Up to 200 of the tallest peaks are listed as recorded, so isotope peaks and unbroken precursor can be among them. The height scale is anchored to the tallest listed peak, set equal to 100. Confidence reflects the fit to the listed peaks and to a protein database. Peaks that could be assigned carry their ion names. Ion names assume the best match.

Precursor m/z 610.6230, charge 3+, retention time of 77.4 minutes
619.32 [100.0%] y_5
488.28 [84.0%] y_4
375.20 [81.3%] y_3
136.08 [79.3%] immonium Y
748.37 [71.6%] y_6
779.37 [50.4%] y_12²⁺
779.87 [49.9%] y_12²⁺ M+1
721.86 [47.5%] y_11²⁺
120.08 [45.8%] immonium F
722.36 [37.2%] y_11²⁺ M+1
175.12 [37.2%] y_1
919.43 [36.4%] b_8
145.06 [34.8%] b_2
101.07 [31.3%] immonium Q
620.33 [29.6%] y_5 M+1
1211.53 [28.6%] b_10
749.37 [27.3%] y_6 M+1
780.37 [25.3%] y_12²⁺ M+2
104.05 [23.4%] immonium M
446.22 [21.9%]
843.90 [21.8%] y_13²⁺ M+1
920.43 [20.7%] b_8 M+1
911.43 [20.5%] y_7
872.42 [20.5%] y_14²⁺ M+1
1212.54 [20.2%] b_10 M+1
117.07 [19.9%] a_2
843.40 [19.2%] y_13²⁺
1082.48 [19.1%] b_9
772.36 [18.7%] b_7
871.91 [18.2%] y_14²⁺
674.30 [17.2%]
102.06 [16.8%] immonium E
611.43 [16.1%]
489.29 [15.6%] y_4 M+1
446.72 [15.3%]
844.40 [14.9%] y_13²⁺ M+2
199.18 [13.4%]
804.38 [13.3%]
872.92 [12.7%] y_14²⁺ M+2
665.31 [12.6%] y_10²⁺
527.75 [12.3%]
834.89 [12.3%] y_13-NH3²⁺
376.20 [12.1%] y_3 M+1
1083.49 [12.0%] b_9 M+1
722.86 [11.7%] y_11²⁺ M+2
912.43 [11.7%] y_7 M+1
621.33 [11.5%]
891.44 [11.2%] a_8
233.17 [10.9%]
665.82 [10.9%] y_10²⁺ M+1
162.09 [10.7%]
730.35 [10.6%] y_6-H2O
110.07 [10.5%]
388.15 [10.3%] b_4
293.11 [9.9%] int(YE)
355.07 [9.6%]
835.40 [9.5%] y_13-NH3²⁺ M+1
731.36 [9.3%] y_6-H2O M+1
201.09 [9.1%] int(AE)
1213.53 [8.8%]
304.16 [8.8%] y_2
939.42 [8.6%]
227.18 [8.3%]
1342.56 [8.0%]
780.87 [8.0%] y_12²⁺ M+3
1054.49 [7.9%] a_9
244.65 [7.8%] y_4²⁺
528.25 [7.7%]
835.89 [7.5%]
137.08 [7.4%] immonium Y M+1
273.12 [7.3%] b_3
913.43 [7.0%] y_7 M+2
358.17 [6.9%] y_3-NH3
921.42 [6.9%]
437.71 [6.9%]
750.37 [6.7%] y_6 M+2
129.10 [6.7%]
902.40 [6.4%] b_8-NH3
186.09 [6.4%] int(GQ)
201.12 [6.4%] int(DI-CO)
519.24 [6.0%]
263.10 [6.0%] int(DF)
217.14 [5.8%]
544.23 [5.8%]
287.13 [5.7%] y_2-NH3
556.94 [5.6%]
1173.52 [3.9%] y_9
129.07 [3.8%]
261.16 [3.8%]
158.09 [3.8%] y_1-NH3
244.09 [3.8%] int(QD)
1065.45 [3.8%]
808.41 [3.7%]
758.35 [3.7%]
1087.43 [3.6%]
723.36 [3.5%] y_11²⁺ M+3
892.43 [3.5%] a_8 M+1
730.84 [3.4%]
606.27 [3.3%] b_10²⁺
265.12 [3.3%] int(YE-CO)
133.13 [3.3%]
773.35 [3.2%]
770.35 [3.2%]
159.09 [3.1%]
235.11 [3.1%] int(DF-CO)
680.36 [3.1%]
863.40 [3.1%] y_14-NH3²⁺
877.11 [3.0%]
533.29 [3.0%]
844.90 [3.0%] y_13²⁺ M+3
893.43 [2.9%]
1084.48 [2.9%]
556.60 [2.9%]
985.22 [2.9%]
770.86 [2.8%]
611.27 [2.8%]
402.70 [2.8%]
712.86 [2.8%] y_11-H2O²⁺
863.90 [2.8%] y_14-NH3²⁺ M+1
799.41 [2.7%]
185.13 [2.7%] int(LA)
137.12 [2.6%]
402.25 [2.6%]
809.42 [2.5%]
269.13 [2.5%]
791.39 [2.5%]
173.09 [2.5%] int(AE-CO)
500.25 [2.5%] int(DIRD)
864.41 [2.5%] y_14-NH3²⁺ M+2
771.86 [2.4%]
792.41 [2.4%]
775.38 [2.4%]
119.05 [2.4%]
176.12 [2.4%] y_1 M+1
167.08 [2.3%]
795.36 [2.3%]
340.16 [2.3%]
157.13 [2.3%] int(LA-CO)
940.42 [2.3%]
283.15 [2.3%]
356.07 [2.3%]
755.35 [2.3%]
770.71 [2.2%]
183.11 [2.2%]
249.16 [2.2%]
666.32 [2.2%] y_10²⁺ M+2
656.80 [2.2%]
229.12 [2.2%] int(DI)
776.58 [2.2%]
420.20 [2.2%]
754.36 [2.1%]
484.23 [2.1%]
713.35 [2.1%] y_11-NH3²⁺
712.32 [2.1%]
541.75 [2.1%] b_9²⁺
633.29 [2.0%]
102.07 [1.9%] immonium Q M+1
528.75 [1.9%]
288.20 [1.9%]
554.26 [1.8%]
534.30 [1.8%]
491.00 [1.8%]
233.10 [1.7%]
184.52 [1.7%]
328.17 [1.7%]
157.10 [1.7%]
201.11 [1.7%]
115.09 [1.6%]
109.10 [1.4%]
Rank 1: SGQDIRDFYEMLAER (99%)
Chemical formula: C78H120N22O27S
Explained intensity: 79%
From protein: Msx2-interacting protein (SPEN, Q96T58)
Organism: Homo sapiens
Neutral mass: 1828.847 Da
Order not fixed by the main ion series: none

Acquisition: The biological material was derived from Homo sapiens. Experimental condition: extract: whole proteome; method: triplex SILAC (light/medium/heavy), basic reversed-phase fractionation, Q Exactive; silac mix: light DMSO, medium lenalidomide 1 uM, heavy lenalidomide 10 uM; fraction: 09. Proteolysis was carried out with trypsin. For these spectra the fragmentation method was HCD.